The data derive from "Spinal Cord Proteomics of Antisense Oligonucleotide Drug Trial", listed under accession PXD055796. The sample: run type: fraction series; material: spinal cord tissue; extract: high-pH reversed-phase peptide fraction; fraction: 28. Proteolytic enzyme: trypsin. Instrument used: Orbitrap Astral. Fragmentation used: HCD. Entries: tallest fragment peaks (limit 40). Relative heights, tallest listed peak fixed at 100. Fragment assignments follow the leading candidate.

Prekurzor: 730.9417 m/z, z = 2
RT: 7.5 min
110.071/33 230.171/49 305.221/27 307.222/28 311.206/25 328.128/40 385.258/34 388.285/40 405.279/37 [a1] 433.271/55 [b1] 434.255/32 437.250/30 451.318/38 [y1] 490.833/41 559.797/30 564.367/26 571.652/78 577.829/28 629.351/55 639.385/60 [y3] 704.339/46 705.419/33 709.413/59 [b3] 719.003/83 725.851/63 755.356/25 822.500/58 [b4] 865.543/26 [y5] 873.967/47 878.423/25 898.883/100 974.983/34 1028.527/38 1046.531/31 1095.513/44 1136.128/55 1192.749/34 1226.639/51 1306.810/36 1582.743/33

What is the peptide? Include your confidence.
[TMTpro]-QYLIMGK[TMTpro] - near certain, 98%

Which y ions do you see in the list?
y1, y3 and y5.

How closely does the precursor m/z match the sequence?
A theoretical m/z of 730.9432 puts the error at -2.0 ppm.

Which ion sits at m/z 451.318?
Identity of m/z 451.318: y1 - the last residue (K), charge 1+.

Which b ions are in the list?
b1, b3 and b4.